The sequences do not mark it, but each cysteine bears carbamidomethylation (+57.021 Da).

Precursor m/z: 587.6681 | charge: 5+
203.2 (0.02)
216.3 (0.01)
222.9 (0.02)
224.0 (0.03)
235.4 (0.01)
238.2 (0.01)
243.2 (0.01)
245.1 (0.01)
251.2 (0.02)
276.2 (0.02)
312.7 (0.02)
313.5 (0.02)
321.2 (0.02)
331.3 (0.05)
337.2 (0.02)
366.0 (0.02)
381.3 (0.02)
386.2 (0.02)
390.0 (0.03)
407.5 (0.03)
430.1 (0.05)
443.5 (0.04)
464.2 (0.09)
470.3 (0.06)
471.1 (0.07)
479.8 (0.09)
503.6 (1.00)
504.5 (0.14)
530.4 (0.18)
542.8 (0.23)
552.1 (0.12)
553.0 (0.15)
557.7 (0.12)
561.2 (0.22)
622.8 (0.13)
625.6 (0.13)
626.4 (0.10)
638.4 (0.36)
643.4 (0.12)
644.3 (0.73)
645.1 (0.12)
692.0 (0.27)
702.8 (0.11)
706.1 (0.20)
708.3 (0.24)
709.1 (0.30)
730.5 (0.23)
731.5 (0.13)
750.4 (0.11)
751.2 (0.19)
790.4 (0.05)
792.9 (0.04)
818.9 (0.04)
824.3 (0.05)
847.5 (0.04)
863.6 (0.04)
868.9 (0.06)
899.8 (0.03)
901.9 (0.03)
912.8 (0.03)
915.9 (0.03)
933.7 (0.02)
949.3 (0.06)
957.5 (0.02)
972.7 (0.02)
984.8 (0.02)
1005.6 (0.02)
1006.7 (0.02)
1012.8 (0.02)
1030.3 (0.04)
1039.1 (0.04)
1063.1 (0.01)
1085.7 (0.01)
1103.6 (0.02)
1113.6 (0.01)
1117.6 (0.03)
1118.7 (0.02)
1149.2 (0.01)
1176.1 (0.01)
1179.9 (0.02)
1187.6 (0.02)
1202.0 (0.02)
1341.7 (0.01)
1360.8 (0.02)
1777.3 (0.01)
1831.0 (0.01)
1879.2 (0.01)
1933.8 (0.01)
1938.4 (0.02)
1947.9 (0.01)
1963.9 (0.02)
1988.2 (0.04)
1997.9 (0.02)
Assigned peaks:
| m/z | ion |
|---|---|
| 331.3 | y_3 |
| 337.2 | y_6^2 |
| 366.0 | y_7^2 |
| 407.5 | b_7^2 |
| 430.1 | y_8^2 |
| 503.6 | y_9^2 |
| 530.4 | b_5-18 |
| 561.2 | y_10^2 |
| 625.6 | y_11^2 |
| 638.4 | b_16-17^3 or b_16-18^3 |
| 644.3 | b_16^3 |
| 708.3 | y_18^3 |
| 730.5 | y_7 |
| 731.5 | y_7 isotope |
| 750.4 | y_13^2 |
| 818.9 | y_14^2 |
| 868.9 | b_22^3 |
| 949.3 | y_16^2 |
| 1039.1 | b_17^2 |
Best hit: N(+0.98)GNM(+15.99)NHKPQYPHSYEDFKGDVQPSK
ID confidence: 0.75
Other candidates: NGNM(+15.99)N(+0.98)HKPQYPHSYEDFKGDVQPSK (0.10); NGN(+0.98)M(+15.99)NHKPQYPHSYEDFKGDVQPSK (0.10)
The doubt is over which residue is modified.
Neutral mass: 2933.304 Da

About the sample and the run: The sample was prepared from Arabidopsis thaliana. Protease: trypsin. The mass spectrometer used for acquisition was LTQ Orbitrap Velos. Fragment masses are of low resolution, good to about 0.5 m/z.